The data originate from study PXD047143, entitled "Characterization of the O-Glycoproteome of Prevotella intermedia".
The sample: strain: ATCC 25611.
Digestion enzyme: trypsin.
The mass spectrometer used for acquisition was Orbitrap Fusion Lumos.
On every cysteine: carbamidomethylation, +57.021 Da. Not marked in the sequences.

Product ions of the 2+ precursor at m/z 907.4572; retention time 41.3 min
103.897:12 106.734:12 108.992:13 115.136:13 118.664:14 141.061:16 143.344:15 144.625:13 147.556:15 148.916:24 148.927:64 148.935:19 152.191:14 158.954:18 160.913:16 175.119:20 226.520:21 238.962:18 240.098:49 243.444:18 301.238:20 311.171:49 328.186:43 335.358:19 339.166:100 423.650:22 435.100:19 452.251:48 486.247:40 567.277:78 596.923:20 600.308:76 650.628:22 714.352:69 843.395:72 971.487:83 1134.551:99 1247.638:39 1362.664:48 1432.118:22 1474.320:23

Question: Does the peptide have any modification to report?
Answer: Yes, as follows: cyclisation to pyroglutamate on the N-terminus.

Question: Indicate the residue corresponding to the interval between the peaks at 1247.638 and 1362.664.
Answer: The spacing of 115.026 matches aspartate (D), whose residue mass is 115.027.

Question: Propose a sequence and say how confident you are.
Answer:
1) (-17.03)-QQVLDLYKENPEQAR (confidence 99%)

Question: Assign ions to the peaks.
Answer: 175.119 [y1], 600.308 [y5], 714.352 [y6], 843.395 [y7], 971.487 [y8], 486.247 [y8^2], 1134.551 [y9], 1247.638 [y10], 1362.664 [y11], 240.098 [b2], 339.166 [b3], 452.251 [b4], 567.277 [b5], 311.171 [a3], 328.186 [int VLD]

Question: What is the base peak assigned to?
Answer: m/z 339.166 is assigned as b3, that is, the first 3 residues (QQV), charge 1+.

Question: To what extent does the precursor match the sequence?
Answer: Referenced to the computed m/z of 907.4576, the error is -0.4 ppm.

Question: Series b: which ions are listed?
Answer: b2, b3, b4 and b5.

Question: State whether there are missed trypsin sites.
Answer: The enzyme failed to cut after K8, giving a count of 1.